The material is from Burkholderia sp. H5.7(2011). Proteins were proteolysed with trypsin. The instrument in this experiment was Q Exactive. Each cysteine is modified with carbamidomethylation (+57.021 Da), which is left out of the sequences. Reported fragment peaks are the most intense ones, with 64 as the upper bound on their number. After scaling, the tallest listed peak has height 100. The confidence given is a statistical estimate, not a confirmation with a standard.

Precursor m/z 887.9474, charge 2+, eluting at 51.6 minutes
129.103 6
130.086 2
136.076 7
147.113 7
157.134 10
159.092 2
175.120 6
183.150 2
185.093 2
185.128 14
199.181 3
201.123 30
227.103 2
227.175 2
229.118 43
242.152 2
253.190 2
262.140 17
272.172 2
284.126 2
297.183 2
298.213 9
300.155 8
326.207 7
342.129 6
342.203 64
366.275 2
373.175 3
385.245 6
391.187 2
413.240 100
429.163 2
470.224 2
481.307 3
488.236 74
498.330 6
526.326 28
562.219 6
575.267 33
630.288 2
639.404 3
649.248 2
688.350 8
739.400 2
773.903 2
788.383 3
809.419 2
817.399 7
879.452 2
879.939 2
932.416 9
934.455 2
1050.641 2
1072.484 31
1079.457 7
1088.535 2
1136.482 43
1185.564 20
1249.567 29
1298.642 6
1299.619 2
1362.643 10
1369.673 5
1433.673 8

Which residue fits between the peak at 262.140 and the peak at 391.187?
Difference 129.047, in line with glutamate (E) (residue mass 129.043).

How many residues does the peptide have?
It has 16 residues.

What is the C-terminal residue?
Lysine (K)

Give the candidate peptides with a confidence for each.
DIIAILGM(+15.99)DELSPEDK (confidence 0.99)

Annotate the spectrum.
mz,ion
129.10,y1-H2O
130.09,y1-NH3
147.11,y1
157.13,int(IA-CO)
185.09,int(SP)
185.13,int(IA)
199.18,int(II-CO)
201.12,a2
227.10,int(PE)
227.18,int(II)
229.12,b2
262.14,y2
298.21,int(IIA)
342.13,int(PED)
342.20,b3
373.18,y3-H2O
385.25,a4
391.19,y3
413.24,b4
429.16,int(SPED)
470.22,y4-H2O
488.24,y4
498.33,a5
526.33,b5
575.27,y5
639.40,b6
688.35,y6
817.40,y7
932.42,y8
1072.48,y10-CH4SO
1079.46,y9
1136.48,y10
1185.56,y11-CH4SO
1249.57,y11
1298.64,y12-CH4SO
1362.64,y12
1433.67,y13

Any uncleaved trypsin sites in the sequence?
No.

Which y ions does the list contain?
y1, y2, y3, y4, y5, y6, y7, y8, y9, y10, y11, y12 and y13.